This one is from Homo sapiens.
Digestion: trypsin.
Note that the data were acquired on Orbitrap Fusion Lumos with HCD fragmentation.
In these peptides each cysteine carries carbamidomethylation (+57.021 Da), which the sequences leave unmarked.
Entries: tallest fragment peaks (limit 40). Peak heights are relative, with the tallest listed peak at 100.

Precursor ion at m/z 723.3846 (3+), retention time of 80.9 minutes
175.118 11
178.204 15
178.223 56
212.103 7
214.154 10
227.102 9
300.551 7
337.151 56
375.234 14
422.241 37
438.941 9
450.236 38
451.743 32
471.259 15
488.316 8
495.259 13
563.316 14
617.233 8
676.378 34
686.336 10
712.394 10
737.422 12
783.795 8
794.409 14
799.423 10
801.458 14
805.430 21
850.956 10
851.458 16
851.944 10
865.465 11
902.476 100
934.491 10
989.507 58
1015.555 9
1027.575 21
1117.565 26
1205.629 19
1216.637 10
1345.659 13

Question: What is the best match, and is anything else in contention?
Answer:
1) EPQILK[GG]EVQSPEGMISLR: high, 99%

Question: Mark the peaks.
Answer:
ion	m/z
y1+	175.118
b2+	227.102
b3-H2O+	337.151
y3+	375.234
b4-H2O+	450.236
y8++	451.743
int. K[GG]EV	471.259
y4+	488.316
y9++	495.259
b5-H2O+	563.316
y6+	676.378
y13++	794.409
y7+	805.430
y14++	850.956
y14++ iso1	851.458
y8+	902.476
b7-H2O+	934.491
y9+	989.507
y10+	1117.565
y11+	1216.637
y12+	1345.659

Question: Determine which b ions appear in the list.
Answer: b2.

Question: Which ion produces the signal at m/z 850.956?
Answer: The peak at m/z 850.956 is the ion y14++, which here means the last 14 residues (LKEVQSPEGMISLR), charge 2+.